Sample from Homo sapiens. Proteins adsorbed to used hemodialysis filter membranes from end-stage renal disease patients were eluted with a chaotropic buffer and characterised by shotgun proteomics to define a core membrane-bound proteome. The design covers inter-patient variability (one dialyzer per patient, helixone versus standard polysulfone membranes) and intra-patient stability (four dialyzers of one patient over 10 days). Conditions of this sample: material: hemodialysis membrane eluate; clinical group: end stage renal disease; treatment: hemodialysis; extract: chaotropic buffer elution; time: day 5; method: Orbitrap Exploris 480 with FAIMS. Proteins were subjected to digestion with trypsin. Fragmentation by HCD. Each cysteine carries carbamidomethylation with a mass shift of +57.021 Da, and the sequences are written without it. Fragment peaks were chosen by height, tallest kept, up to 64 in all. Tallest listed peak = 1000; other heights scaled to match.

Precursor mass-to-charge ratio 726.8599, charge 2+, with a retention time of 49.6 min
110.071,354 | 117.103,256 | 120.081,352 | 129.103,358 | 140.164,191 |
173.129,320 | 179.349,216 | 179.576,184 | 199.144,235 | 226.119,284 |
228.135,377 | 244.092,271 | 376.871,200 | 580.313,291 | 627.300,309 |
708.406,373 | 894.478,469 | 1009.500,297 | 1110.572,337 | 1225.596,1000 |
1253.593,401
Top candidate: VQDTDWKELYR
Conf.: 0.99
Modified residues: none
Chemical formula: C65H97N17O21
Calculated mass: 1451.7045 Da
Intensity explained: 48%
Bonds covered: 6 of 10
Protein: F-box only protein 7 (FBXO7, Q9Y3I1)
Organism: Homo sapiens
Observed mass: 1451.705 Da
Residues whose order the peaks leave open: V1-Q2, E8-R11
Ion assignments: 580.313 is y4+ | 708.406 is y5+ | 894.478 is y6+ | 1009.500 is y7+ | 1110.572 is y8+ | 1225.596 is y9+ | 228.135 is b2+ | 244.092 is internal-QD